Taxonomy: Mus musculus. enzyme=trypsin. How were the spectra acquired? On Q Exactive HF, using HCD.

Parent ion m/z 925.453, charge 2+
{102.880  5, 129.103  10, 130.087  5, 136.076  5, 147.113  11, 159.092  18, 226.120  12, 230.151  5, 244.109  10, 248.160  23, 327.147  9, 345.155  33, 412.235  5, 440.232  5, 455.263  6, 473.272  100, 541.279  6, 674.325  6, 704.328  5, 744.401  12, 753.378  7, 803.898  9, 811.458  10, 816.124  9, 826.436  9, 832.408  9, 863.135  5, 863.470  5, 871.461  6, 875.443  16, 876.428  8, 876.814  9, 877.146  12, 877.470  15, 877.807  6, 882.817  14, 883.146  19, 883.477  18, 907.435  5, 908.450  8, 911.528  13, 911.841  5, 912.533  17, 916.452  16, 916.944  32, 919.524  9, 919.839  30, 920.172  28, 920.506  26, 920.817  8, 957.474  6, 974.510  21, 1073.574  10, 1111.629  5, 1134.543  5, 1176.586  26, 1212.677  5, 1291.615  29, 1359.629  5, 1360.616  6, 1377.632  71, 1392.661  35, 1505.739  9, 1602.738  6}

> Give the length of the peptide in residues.
16 amino acid residues.

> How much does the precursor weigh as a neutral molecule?
1848.891 Da; that is (m/z − 1.00728) times 2.

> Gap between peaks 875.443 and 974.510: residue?
The distance between the peaks is 99.067, which fits the residue mass of valine (V), 99.068.

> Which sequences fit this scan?
WGTLTDCVVMRDPQTK, probability 0.99

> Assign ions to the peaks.
129.10: y1-H2O, 130.09: y1-NH3, 147.11: y1, 159.09: imm(W), 226.12: internal-PQ, 230.15: y2-H2O, 244.11: b2, 248.16: y2, 327.15: b3-H2O, 345.16: b3, 440.23: b4-H2O, 455.26: y4-H2O, 473.27: y4, 541.28: b5-H2O, 744.40: y6, 753.38: y13^2, 803.90: y14^2, 832.41: y15^2, 875.44: y7, 916.45: p-H2O^2, 916.94: p-NH3^2, 957.47: y8-NH3, 974.51: y8, 1073.57: y9, 1176.59: y10, 1291.62: y11, 1359.63: b12-H2O, 1360.62: b12-NH3, 1377.63: b12, 1392.66: y12, 1505.74: y13, 1602.74: b14

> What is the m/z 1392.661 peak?
The signal at m/z 1392.661 is annotated y12: the last 12 residues (TDCVVMRDPQTK), charge 1+.

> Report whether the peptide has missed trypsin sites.
n = 1; after R11.